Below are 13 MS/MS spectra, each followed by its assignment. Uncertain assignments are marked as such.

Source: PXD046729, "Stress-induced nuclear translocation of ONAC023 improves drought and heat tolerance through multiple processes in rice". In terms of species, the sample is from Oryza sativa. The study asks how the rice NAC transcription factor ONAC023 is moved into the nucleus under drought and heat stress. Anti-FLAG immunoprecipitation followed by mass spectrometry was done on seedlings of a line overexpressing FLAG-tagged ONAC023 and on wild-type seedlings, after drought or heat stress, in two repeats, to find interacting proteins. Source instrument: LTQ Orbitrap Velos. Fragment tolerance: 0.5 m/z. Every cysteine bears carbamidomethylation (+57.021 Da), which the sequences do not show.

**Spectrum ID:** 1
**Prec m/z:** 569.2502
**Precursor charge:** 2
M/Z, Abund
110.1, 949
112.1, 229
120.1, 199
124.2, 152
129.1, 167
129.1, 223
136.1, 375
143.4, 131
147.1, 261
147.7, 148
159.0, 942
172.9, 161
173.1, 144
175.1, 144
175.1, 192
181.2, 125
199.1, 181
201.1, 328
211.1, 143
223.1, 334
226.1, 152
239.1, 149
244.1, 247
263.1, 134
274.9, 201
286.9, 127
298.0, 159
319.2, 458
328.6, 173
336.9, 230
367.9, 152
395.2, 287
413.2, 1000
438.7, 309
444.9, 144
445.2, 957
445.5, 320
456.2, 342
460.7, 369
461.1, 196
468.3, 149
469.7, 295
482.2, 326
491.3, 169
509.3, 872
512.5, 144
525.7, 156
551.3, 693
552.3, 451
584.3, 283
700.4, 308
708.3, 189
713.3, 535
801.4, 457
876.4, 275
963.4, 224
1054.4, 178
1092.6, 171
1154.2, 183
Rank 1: unassigned

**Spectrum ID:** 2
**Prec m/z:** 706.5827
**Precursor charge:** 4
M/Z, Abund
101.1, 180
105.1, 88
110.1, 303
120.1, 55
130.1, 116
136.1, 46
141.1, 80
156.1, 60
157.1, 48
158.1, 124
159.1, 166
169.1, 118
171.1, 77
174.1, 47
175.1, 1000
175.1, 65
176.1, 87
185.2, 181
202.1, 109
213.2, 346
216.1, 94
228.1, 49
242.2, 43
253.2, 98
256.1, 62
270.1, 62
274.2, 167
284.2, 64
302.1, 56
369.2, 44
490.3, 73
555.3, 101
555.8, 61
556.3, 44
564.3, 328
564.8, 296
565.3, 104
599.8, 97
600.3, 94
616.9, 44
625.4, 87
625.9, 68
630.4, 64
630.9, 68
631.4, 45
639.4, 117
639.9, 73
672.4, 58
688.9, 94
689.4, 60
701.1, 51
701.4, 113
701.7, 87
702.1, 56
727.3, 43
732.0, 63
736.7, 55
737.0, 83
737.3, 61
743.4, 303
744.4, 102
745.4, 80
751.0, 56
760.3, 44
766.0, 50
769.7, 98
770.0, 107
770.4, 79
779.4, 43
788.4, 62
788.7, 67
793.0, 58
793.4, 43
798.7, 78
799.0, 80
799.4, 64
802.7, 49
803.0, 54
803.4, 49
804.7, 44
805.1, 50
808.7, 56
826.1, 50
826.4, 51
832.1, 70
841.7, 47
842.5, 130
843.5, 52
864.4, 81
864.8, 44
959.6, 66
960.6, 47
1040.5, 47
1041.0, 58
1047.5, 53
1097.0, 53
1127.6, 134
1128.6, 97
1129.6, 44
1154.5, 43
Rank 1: no peptide assigned

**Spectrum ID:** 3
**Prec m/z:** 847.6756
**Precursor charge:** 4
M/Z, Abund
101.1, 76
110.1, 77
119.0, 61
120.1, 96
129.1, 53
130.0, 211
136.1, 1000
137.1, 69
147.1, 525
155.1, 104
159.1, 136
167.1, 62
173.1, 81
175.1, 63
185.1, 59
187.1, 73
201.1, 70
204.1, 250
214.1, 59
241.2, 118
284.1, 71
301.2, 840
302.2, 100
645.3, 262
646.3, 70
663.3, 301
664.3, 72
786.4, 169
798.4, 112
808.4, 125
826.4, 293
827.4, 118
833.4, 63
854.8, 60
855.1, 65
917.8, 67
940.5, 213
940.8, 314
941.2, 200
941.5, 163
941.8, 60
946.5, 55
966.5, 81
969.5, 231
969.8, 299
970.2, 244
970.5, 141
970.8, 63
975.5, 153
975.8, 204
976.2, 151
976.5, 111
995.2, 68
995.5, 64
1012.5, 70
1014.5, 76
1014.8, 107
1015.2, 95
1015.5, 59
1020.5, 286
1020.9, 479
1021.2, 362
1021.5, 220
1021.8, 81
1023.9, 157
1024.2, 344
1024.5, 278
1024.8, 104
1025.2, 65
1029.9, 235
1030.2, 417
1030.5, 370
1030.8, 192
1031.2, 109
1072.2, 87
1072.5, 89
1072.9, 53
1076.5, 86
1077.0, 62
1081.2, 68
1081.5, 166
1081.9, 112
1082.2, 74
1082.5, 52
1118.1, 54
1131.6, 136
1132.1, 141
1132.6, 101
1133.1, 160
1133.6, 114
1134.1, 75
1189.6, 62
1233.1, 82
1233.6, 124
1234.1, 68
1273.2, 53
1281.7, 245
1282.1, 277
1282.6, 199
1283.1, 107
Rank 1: unidentified

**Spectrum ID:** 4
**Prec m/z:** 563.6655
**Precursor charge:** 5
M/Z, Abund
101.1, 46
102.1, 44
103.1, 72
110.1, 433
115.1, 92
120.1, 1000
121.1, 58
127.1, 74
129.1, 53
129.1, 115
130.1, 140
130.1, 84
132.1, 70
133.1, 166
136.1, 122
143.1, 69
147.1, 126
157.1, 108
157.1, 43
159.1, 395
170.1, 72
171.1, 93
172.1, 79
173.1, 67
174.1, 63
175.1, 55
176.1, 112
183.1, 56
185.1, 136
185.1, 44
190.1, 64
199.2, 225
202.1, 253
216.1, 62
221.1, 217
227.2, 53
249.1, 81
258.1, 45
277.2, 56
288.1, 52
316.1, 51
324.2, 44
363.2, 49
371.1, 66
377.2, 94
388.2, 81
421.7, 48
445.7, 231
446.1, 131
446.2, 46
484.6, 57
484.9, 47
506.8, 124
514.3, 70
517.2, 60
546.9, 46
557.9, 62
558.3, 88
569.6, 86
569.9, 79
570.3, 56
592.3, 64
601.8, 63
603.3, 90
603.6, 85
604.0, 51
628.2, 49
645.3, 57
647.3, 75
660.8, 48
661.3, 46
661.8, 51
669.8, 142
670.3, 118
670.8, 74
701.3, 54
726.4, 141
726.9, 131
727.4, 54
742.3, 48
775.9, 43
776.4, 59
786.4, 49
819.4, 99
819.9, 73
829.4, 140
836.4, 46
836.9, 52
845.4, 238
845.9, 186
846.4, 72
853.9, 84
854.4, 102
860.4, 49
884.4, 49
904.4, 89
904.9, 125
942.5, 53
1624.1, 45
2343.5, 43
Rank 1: unidentified

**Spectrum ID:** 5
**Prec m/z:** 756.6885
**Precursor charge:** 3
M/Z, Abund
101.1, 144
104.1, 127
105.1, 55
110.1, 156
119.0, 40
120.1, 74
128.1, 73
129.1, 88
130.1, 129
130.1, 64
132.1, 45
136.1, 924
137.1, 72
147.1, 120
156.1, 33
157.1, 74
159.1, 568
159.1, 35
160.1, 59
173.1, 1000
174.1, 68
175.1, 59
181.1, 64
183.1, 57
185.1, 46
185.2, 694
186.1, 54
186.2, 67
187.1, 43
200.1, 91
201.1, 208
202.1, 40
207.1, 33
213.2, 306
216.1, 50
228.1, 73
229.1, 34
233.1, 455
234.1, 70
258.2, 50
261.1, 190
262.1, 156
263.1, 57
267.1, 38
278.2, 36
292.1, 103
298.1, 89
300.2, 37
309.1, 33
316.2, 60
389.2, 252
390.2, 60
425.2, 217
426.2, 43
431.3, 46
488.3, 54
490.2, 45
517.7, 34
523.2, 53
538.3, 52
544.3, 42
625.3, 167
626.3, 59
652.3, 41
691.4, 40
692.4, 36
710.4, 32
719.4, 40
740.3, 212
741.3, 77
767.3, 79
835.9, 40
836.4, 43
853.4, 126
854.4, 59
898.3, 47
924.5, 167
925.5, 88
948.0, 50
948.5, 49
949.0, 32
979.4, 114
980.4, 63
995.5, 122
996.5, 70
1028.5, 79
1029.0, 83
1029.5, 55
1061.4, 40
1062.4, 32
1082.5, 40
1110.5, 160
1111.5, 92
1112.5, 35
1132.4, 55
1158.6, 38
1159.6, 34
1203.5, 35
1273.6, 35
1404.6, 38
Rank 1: no peptide assigned

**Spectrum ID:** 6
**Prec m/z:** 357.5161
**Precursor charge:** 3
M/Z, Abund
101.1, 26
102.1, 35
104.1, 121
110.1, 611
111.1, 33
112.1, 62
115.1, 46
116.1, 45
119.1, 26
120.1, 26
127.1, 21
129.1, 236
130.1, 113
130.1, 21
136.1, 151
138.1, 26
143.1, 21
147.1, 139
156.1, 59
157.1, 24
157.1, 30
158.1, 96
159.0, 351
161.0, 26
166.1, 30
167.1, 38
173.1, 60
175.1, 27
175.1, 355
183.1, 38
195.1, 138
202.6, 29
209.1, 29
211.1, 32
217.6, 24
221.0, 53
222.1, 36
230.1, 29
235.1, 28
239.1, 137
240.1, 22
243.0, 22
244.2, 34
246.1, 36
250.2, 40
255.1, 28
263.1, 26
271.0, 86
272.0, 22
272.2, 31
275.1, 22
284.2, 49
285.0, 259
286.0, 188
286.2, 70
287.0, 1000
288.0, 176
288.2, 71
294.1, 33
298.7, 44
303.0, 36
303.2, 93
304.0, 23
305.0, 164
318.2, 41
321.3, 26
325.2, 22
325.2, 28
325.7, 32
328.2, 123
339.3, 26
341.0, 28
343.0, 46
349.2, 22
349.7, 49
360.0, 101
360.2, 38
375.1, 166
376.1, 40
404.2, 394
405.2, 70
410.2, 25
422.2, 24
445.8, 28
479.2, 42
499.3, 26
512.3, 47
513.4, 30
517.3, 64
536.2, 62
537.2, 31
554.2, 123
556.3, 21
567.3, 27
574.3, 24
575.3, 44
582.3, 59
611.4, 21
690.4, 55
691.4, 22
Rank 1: S[Phospho]WSLLTRK
Confidence in the match: 0.85
Also possible: SWS[Phospho]LLTRK 0.10
Same sequence; the site is what is uncertain.
Formula: C45H76N13O15P
Ion assignments for the first candidate: 404.2 -> y_3 | 159.0 -> imm W | 285.0 -> b_5-H3PO4++ or y_2-H2O | 129.1 -> y_1-H2O | 147.1 -> y_1 | 554.2 -> b_4 | 303.2 -> y_2 | 405.2 -> y_3 isotope | 517.3 -> y_4

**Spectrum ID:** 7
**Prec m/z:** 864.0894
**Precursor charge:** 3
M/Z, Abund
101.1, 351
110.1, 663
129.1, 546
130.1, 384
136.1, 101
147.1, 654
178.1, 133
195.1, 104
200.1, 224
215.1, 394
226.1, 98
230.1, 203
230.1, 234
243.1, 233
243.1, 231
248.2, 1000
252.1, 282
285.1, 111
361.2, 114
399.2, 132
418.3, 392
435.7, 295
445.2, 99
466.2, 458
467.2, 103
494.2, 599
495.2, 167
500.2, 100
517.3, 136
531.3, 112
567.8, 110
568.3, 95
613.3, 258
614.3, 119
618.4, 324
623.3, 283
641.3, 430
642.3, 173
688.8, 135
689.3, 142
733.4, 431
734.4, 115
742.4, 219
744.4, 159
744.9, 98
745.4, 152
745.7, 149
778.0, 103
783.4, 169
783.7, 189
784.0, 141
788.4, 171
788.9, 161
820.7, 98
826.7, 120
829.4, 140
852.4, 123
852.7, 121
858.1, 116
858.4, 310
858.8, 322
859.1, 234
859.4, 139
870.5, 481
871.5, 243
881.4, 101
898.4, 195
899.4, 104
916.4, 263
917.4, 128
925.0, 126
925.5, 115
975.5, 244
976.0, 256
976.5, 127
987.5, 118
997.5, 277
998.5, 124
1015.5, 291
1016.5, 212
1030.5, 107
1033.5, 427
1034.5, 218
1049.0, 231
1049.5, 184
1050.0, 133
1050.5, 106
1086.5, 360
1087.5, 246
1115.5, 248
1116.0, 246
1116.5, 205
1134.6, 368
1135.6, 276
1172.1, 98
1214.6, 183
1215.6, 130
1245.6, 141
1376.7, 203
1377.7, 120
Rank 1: no peptide assigned

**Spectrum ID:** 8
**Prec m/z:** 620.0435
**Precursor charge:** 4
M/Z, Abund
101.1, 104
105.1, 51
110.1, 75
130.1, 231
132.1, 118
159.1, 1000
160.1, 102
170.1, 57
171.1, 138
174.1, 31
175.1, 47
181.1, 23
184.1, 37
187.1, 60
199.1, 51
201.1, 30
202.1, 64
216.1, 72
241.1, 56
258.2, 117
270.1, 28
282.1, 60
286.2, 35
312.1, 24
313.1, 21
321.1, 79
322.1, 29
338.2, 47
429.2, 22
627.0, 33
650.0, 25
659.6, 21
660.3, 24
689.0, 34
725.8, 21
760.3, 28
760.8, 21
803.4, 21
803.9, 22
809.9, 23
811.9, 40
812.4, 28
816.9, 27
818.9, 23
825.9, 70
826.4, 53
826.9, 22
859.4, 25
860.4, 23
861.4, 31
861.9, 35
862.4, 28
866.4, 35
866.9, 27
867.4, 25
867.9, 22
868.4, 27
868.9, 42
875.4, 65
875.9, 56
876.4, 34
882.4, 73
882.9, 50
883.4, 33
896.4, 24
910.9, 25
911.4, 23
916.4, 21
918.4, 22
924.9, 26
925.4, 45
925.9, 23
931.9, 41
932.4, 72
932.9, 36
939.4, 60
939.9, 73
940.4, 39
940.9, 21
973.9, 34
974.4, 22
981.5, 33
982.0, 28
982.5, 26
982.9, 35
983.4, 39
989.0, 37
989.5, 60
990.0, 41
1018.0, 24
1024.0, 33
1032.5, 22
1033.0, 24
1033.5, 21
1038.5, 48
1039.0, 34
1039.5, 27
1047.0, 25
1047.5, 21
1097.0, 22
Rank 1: not identified

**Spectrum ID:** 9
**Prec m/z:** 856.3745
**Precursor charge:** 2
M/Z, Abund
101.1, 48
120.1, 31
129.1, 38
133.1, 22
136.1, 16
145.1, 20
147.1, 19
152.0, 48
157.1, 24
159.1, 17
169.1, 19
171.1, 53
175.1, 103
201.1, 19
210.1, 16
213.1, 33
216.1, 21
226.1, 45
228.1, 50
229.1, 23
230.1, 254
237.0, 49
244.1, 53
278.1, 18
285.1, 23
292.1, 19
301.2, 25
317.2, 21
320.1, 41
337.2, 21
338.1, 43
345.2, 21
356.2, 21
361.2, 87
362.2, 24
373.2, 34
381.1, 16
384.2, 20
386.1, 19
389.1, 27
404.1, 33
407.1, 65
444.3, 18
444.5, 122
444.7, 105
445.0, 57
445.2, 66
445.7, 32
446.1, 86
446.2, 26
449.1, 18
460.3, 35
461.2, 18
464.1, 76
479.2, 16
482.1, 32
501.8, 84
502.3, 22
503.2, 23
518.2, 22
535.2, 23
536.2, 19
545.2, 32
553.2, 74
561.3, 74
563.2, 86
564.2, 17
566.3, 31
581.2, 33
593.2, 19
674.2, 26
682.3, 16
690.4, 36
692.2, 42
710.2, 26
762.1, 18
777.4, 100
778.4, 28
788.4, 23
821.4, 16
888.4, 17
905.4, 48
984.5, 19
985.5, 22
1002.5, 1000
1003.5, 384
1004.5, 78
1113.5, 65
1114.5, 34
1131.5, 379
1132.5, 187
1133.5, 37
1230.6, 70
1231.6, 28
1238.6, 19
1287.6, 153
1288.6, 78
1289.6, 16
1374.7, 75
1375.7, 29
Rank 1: no reliable match

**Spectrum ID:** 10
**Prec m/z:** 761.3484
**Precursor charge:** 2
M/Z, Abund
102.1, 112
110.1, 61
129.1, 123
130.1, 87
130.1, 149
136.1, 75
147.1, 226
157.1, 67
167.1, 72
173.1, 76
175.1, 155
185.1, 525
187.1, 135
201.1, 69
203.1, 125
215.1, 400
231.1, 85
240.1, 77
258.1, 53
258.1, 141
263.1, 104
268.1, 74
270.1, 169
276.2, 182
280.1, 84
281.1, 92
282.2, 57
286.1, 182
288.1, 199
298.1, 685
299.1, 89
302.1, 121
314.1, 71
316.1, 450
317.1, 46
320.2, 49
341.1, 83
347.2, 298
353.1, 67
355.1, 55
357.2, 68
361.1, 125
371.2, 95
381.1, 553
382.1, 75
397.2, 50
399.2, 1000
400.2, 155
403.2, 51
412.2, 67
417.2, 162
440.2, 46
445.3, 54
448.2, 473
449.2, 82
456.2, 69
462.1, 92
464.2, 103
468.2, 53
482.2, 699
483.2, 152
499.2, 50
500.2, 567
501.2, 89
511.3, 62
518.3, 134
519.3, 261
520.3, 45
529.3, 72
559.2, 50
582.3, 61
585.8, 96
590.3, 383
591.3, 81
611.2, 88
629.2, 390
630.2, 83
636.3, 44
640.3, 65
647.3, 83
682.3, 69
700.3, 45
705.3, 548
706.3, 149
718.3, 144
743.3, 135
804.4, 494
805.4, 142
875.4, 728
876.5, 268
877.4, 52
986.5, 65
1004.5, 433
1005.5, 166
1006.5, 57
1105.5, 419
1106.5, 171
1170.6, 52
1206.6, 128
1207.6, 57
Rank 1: EWTTRSDKGS[Phospho]FK
Confidence in the match: 0.85
Also possible: EWTTRS[Phospho]DKGSFK 0.10
Same sequence; the site is what is uncertain.
Formula: C63H97N18O24P
Ion assignments for the first candidate: 399.2 -> b_3-H2O | 298.1 -> b_2-H2O | 500.2 -> b_4-H2O | 381.1 -> y_6++ | 316.1 -> b_2 | 1004.5 -> y_8 | 1105.5 -> y_9 | 629.2 -> y_5-NH3 | 147.1 -> y_1 | 288.1 -> a_2 | 276.2 -> y_2-H2O | 1106.5 -> y_9 isotope | 1005.5 -> y_8 isotope | 417.2 -> b_3 | 400.2 -> b_3-H2O isotope | 130.1 -> y_1-NH3 | 743.3 -> b_6-H2O or y_6-H2O | 518.3 -> y_4 or b_4 | 1206.6 -> y_10 | 129.1 -> y_1-H2O | 102.1 -> a_1 | 630.2 -> y_5-NH3 isotope | 1207.6 -> y_10 isotope

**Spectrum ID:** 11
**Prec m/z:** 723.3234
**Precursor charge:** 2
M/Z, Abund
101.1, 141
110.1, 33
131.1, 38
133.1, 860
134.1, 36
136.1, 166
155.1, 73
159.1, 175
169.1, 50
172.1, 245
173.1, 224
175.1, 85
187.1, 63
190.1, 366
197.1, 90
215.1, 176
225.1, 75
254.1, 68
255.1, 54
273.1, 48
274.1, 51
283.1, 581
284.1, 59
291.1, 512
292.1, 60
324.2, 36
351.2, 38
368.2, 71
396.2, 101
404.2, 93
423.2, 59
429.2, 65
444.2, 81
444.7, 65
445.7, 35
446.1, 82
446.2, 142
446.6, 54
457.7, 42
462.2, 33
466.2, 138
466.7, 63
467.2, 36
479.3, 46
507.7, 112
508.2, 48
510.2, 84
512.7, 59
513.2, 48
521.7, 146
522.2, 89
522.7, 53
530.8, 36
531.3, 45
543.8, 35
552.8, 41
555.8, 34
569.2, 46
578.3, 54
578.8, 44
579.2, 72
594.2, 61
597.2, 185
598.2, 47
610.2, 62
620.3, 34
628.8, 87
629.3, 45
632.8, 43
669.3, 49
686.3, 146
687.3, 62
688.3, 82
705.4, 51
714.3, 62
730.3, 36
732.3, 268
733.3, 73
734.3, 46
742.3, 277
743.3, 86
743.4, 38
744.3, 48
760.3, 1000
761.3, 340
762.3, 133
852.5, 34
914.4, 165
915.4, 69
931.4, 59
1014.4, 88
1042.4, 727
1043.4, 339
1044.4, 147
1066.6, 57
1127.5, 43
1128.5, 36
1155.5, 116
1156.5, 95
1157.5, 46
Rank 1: [Acetyl]-M[Oxidation]PLRKQT[Phospho]S[Phospho]HK selected as M+2
Confidence in the match: 0.95
Formula: C54H96N18O22P2S
Ion assignments: 760.3 -> y_5 | 190.1 -> b_1 | 761.3 -> y_5 isotope | 742.3 -> y_5-H2O | 743.3 -> y_5-H2O isotope | 110.1 -> imm H

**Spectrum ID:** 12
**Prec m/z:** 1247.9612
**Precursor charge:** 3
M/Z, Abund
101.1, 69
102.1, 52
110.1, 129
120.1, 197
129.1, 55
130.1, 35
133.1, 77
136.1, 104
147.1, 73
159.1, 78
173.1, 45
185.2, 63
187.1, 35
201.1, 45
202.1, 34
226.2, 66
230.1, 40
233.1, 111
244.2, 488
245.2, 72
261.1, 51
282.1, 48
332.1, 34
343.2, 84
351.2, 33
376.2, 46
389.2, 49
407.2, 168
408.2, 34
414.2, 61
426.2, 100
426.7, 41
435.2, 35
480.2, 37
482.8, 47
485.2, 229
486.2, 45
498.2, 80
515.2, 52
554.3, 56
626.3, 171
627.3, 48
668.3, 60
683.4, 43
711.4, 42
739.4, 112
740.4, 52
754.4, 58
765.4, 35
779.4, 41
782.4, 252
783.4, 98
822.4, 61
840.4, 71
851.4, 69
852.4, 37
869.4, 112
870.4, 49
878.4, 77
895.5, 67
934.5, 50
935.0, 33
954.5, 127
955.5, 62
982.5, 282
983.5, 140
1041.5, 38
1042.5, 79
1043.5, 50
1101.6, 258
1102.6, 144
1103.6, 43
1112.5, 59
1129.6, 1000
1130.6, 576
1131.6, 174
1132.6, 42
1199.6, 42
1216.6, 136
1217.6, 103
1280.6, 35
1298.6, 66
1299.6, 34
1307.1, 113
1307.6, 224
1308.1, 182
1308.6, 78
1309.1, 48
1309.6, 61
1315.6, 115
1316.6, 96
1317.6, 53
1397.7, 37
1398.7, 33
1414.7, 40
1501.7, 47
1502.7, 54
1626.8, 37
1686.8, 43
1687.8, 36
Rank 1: unidentified

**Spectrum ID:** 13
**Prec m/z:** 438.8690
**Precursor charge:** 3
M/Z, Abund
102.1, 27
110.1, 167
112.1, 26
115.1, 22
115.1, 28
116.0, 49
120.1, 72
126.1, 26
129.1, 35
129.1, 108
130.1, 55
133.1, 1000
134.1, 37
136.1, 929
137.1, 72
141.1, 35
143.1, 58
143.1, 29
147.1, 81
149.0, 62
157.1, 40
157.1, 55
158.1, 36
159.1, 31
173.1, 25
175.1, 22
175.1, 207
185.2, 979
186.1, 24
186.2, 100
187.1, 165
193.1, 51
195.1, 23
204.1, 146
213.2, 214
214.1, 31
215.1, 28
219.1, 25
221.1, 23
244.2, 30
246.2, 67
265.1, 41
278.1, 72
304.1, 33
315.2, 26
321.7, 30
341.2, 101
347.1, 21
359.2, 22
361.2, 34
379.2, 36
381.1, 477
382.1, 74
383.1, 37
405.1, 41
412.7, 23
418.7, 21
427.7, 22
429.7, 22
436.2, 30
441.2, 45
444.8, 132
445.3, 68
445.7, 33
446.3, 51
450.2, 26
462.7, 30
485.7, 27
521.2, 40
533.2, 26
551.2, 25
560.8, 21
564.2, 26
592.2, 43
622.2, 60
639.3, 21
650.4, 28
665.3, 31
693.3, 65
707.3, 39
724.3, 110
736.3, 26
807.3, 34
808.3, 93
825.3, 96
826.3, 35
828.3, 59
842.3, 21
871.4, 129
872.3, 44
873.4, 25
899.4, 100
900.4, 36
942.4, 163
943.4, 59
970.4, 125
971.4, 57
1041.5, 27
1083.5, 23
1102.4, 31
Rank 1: unknown